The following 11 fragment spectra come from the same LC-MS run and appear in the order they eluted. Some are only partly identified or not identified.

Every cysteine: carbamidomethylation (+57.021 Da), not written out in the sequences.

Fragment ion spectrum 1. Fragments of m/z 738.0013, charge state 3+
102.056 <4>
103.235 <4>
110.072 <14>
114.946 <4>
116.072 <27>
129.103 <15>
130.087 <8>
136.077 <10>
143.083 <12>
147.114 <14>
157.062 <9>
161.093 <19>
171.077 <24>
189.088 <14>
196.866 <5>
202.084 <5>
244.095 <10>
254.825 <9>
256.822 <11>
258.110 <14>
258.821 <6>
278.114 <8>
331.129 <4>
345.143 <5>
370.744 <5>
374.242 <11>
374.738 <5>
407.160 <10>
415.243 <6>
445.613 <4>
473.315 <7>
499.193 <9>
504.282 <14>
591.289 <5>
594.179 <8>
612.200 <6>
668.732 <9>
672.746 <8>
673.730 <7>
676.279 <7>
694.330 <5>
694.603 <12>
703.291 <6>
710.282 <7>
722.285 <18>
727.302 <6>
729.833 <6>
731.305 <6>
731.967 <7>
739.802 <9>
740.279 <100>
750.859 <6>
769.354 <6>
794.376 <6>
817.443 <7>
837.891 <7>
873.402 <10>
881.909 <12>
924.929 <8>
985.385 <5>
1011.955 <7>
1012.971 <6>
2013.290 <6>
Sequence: STSSSSSSNSGSNSHSQEVNIK via the M+1 peak [0.90]
Monoisotopic mass: 2209.9683 Da
Matched intensity: 30%
Bond coverage: 9 of 21
From protein: Serine/threonine-protein kinase CST20 (CST20, P0CY24)
Assignments: 102.056 (imm E) | 110.072 (imm H) | 129.103 (y1-H2O) | 130.087 (y1-NH3) | 147.114 (y1) | 161.093 (a2) | 171.077 (b2-H2O) | 189.088 (b2) | 258.110 (b3-H2O) | 345.143 (b4-H2O) | 374.242 (y3) | 473.315 (y4) | 750.859 (y14^2) | 794.376 (y15^2) | 817.443 (y7) | 837.891 (y16^2) | 924.929 (y18^2) | 1011.955 (y20^2)

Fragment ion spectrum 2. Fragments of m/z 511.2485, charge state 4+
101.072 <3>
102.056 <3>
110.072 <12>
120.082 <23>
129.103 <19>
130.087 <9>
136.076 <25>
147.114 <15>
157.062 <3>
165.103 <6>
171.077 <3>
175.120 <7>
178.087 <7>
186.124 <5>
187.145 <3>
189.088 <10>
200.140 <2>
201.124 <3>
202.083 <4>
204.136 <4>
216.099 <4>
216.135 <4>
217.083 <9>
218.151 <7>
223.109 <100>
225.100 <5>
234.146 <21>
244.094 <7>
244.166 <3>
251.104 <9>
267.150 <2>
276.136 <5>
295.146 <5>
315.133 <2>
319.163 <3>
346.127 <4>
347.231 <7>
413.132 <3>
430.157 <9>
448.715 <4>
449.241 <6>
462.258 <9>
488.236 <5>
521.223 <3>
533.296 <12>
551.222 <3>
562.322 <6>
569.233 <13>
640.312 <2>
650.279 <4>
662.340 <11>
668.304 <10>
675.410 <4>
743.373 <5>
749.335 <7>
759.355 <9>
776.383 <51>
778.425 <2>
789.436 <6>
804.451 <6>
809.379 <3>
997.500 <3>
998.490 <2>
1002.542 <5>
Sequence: HSQTDVINSSTQGSHSVEK via the M+1 peak [0.90]
Monoisotopic mass: 2039.9508 Da
Matched intensity: 19%
Bond coverage: 6 of 18
From protein: Ptr22p (PTR22, Q59ST2)
Assignments: 101.072 (imm Q) | 102.056 (imm E) | 110.072 (imm H) | 129.103 (y1-H2O) | 130.087 (y1-NH3) | 147.114 (y1) | 225.100 (b2) | 462.258 (y4) | 551.222 (b5-H2O) | 569.233 (b5) | 640.312 (a6) | 668.304 (b6) | 743.373 (y7)

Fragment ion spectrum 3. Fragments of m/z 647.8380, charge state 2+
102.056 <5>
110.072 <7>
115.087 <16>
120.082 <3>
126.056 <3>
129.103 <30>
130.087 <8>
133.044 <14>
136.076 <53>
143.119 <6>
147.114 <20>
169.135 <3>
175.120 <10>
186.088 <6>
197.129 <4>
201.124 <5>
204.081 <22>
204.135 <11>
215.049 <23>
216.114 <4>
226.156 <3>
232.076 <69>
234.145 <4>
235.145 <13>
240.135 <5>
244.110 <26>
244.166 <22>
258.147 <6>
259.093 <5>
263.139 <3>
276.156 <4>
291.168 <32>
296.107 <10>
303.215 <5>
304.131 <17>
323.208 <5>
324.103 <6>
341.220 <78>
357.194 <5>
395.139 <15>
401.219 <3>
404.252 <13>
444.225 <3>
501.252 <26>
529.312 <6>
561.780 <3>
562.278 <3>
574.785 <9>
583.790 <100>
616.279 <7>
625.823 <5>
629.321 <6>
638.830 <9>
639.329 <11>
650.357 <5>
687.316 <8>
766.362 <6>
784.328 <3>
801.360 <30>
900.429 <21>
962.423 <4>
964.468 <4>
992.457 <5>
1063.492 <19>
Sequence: no peptide assigned

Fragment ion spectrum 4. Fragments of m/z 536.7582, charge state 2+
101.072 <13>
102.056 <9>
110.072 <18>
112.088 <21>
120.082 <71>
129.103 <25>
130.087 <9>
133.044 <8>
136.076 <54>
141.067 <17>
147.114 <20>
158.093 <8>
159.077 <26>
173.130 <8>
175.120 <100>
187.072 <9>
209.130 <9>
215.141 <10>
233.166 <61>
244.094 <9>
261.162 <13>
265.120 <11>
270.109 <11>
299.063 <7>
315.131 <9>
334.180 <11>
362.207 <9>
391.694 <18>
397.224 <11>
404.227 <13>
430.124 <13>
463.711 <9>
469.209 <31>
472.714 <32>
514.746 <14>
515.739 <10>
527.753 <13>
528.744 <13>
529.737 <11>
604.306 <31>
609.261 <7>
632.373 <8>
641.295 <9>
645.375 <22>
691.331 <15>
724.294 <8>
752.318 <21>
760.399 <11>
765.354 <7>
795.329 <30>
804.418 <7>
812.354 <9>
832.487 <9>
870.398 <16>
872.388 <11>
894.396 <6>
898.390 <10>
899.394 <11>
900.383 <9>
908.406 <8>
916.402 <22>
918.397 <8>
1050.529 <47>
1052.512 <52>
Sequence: FIADAETQR, carrying a sodium ion in place of a proton (+21.982 Da) at an undetermined site [0.90]
From protein: Dihydrolipoyl dehydrogenase (LPD1, Q59RQ6)
Assignments: 101.072 (imm Q) | 102.056 (imm E) | 112.088 (imm R-NH3) | 120.082 (imm F) | 158.093 (y1-NH3) | 175.120 (y1) | 233.166 (a2) | 261.162 (b2) | 404.227 (y3) | 469.209 (b4) | 527.753 (prec-H2O^2) | 604.306 (y5) | 724.294 (y6-NH3) | 752.318 (b7-H2O) | 795.329 (y7-NH3) | 812.354 (y7) | 870.398 (a8) | 898.390 (b8) | 899.394 (b8 M+1) | 908.406 (y8-NH3)

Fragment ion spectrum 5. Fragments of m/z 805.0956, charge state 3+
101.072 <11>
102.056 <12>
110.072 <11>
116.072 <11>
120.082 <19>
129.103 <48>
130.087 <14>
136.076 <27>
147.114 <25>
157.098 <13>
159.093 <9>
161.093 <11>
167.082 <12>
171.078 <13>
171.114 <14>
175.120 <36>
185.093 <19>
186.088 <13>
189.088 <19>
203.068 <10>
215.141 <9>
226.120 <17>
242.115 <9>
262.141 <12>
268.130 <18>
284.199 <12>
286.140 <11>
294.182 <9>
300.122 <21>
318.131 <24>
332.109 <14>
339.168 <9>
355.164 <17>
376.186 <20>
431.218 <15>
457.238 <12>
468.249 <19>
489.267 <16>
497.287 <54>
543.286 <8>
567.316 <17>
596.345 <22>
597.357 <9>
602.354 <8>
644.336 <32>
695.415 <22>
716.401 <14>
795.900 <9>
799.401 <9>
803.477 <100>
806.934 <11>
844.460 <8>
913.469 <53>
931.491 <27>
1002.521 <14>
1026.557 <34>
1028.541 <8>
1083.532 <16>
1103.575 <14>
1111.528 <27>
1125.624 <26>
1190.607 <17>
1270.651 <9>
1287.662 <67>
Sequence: STEIKPQELVPSTASQNLLNDK via the M+1 peak [0.99]
Monoisotopic mass: 2411.2544 Da
Matched intensity: 59%
Bond coverage: 17 of 21
From protein: MICOS complex subunit MIC10 (CAALFM_C404970CA, A0A1D8PM81)
Assignments: 101.072 (imm Q) | 102.056 (imm E) | 129.103 (y1-H2O) | 130.087 (y1-NH3) | 147.114 (y1) | 157.098 (int. PS-CO) | 161.093 (a2) | 167.082 (int. PS-H2O) | 171.078 (b2-H2O) | 185.093 (int. PS) | 189.088 (b2) | 226.120 (int. PQ) | 262.141 (y2) | 268.130 (int. PST-H2O) | 286.140 (int. PST) | 300.122 (b3-H2O) | 318.131 (b3) | 355.164 (int. PQE) | 376.186 (y3) | 431.218 (b4) | 457.238 (b8^2) | 468.249 (int. PQEL) | 489.267 (y4) | 543.286 (y10-H2O^2) | 567.316 (int. PQELV) | 602.354 (y5) | 644.336 (y12^2) | 716.401 (y6) | 844.460 (y7) | 913.469 (b8) | 931.491 (y8) | 1002.521 (y9) | 1026.557 (b9) | 1103.575 (y10) | 1125.624 (b10) | 1190.607 (y11) | 1287.662 (y12)

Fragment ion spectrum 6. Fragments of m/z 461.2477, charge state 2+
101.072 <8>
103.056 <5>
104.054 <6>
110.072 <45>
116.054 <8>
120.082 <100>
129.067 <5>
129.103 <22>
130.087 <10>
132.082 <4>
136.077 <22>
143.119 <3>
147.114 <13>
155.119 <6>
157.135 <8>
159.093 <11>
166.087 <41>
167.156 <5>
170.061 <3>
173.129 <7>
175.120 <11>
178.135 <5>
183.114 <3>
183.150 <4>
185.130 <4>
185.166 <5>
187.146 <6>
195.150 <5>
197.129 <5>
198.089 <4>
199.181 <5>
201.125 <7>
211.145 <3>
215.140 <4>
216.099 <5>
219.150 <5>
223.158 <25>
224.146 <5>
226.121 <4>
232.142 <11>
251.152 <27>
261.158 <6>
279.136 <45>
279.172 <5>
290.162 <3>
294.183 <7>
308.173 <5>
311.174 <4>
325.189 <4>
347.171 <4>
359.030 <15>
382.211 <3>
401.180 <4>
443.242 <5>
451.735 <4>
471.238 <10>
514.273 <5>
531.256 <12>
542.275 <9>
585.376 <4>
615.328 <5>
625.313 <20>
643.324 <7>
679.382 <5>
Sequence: HIGYATLF [0.99]
Monoisotopic mass: 920.4756 Da
Matched intensity: 51%
Bond coverage: 6 of 7
From protein: Hgt2p (HGT2, Q59VZ0)
Assignments: 110.072 (imm H) | 120.082 (imm F) | 136.077 (imm Y) | 166.087 (y1) | 187.146 (int. TL-CO) | 197.129 (int. TL-H2O) | 215.140 (int. TL) | 223.158 (a2) | 251.152 (b2) | 279.172 (y2) | 290.162 (b3-H2O) | 308.173 (b3) | 443.242 (a4) | 471.238 (b4) | 542.275 (b5) | 615.328 (a6) | 625.313 (b6-H2O) | 643.324 (b6)

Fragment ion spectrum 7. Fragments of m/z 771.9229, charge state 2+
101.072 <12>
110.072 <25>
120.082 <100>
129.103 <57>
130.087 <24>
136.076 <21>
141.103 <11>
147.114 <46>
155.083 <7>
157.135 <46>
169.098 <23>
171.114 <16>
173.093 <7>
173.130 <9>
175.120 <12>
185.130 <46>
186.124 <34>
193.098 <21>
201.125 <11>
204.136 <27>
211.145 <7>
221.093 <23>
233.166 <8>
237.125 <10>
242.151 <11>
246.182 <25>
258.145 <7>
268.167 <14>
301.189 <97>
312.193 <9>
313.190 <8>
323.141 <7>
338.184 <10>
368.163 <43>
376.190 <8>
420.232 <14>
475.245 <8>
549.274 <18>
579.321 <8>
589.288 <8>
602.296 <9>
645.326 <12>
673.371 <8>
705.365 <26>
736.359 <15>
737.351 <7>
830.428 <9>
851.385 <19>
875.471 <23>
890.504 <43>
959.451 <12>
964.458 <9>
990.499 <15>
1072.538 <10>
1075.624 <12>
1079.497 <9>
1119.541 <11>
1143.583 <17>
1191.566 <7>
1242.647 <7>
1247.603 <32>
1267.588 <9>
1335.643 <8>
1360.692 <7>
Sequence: TYSHLLDELAVPGK [0.90]
Monoisotopic mass: 1541.8090 Da
Matched intensity: 34%
Bond coverage: 7 of 13
Assignments: 110.072 (imm H) | 129.103 (y1-H2O) | 130.087 (y1-NH3) | 136.076 (imm Y) | 147.114 (y1) | 186.124 (y2-H2O) | 204.136 (y2) | 237.125 (a2) | 268.167 (int. AVP) | 301.189 (y3) | 338.184 (int. SHL) | 602.296 (b5) | 959.451 (b8) | 1072.538 (b9) | 1143.583 (b10) | 1242.647 (b11)

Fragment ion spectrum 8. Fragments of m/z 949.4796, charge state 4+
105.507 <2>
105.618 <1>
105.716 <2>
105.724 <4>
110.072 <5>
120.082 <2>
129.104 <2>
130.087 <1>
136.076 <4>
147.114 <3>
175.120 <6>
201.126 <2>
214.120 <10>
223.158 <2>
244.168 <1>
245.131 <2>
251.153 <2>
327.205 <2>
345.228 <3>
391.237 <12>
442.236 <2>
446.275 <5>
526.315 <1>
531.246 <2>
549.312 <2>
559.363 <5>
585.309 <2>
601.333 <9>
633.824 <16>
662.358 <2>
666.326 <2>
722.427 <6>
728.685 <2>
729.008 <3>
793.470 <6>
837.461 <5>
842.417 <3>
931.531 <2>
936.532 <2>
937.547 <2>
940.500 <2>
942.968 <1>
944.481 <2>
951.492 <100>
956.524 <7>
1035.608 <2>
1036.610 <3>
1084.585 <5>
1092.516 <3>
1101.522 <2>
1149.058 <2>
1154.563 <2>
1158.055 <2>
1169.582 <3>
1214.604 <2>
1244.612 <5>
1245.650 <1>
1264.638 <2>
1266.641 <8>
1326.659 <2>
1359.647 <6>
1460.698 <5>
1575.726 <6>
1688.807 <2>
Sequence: MIMHVVSEHVENAGVHSGDATLIVPPQDLDPETVR via the M+2 peak [0.90]
Monoisotopic mass: 3791.8611 Da
Matched intensity: 21%
Bond coverage: 9 of 34
From protein: Pyrimidine-specific carbamoyl phosphate synthase-aspartate carbamoyl transferase (URA2, A0A1D8PTD1)
Assignments: 110.072 (imm H) | 175.120 (y1) | 245.131 (b2) | 601.333 (y5) | 633.824 (y11^2) | 944.481 (y8) | 1092.516 (b21-H2O^2) | 1101.522 (b21^2) | 1149.058 (b22-H2O^2) | 1158.055 (b22^2) | 1169.582 (y10) | 1214.604 (b23^2) | 1266.641 (y11) | 1460.698 (b13-NH3)

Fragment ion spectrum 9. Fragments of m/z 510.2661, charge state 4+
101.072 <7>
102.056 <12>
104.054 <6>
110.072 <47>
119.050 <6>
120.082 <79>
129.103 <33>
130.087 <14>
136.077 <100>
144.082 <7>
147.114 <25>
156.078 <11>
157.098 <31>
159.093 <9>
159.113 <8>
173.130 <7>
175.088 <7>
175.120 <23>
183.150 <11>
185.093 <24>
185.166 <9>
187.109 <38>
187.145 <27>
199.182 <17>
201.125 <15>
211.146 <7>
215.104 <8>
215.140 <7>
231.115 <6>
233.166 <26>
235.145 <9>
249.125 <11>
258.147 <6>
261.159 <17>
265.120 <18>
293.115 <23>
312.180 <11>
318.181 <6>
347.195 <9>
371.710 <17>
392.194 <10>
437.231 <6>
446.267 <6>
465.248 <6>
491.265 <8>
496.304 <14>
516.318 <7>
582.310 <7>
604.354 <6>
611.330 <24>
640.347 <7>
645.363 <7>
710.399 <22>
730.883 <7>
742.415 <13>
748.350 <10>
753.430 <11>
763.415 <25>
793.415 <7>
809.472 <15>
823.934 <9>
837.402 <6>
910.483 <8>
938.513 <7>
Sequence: IKESESYVYEVVDALHR via the M+1 peak [0.99]
Monoisotopic mass: 2036.0215 Da
Matched intensity: 28%
Bond coverage: 8 of 16
From protein: Vacuolar transporter chaperone complex subunit 4 (VTC4, Q59PH5)
Assignments: 102.056 (imm E) | 110.072 (imm H) | 136.077 (imm Y) | 175.120 (y1) | 312.180 (y2) | 496.304 (y4) | 611.330 (y5) | 710.399 (y6) | 809.472 (y7) | 837.402 (b7) | 938.513 (y8)

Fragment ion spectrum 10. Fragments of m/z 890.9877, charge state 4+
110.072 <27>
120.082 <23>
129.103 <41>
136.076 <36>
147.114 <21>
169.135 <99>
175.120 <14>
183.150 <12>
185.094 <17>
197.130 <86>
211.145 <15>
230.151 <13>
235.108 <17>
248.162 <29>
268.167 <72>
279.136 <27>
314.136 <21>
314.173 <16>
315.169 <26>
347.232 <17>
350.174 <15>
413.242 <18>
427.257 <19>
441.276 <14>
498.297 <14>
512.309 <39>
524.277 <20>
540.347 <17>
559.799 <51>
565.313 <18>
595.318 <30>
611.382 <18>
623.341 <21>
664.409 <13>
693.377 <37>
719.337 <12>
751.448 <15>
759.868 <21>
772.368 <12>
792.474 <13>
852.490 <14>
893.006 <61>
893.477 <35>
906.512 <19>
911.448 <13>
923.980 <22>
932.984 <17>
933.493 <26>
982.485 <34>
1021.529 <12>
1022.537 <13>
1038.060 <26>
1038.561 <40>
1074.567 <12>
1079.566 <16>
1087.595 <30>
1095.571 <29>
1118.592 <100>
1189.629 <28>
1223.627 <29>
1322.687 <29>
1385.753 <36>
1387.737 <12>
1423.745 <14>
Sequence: NSILHGGTMALQVTKPESPIVPVAPDNGAFAVVTK via the M+2 peak [0.99]
Monoisotopic mass: 3557.8916 Da
Matched intensity: 71%
Bond coverage: 19 of 34
From protein: Ion-transporting P-type ATPase (SPF1, Q59Q34)
Assignments: 110.072 (imm H) | 120.082 (imm F) | 129.103 (y1-H2O) | 147.114 (y1) | 169.135 (int. VP-CO) | 183.150 (int. PI-CO) | 185.094 (int. SP) | 197.130 (int. VP) | 211.145 (int. PI) | 230.151 (y2-H2O) | 248.162 (y2) | 268.167 (int. PVA) | 314.136 (int. PES) | 315.169 (b3) | 347.232 (y3) | 524.277 (int. PESPI) | 559.799 (y11^2) | 565.313 (b5) | 595.318 (y12^2) | 623.341 (int. PESPIV) | 664.409 (y6) | 693.377 (y14^2) | 792.474 (y8) | 906.512 (y9) | 911.448 (b9) | 923.980 (b18-H2O^2) | 932.984 (b18^2) | 933.493 (b18^2 M+1) | 982.485 (b10) | 1038.060 (b20^2) | 1038.561 (b20^2 M+1) | 1087.595 (b21^2) | 1095.571 (b11) | 1118.592 (y11) | 1189.629 (y12) | 1223.627 (b12) | 1322.687 (b13) | 1385.753 (y14) | 1423.745 (b14)

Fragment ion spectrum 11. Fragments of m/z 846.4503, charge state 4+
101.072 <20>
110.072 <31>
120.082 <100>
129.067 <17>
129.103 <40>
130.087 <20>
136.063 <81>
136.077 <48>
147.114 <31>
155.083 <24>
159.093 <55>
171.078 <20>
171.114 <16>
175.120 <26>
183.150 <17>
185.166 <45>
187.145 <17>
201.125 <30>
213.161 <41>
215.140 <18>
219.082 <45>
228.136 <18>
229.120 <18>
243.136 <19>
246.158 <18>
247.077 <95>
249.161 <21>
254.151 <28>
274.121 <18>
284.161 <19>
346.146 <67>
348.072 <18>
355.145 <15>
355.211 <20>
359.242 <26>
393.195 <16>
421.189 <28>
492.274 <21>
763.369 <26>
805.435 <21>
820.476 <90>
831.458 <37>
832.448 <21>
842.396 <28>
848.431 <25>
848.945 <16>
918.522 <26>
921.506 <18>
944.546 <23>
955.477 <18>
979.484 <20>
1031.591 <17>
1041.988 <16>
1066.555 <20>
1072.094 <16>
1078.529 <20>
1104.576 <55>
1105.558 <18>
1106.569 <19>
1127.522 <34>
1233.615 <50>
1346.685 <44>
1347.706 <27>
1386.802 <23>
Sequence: VLAGEEDQLGDISTLSN(+0.98)PGVVQQIIDVVHHAK [0.75] / VLAGEEDQLGDISTLSNPGVVQQIIDVVHHAK via the M+1 peak [0.15]
A deamidated peptide is hard to tell from a heavier isotope of the unmodified one.
Assignments (best match): 101.072 (imm Q) | 110.072 (imm H) | 129.103 (y1-H2O) | 130.087 (y1-NH3) | 147.114 (y1) | 185.166 (a2) | 201.125 (y2-NH3) | 213.161 (b2) | 254.151 (int. PGV) | 355.211 (y3) | 492.274 (y4) | 805.435 (y7) | 820.476 (y15^2) | 842.396 (b8) | 918.522 (y8) | 921.506 (y17^2) | 955.477 (b9) | 1031.591 (y9) | 1072.094 (y20^2) | 1127.522 (b11) | 1386.802 (y12)

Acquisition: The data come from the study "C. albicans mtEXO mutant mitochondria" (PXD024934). Species sampled: Candida albicans. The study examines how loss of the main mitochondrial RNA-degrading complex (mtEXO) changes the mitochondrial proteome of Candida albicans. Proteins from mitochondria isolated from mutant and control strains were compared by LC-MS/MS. Conditions of this sample: material: isolated mitochondria; extract: FASP trypsin digest. Protein cleavage by trypsin. Acquisition details: instrument LTQ Orbitrap Elite, fragmentation HCD.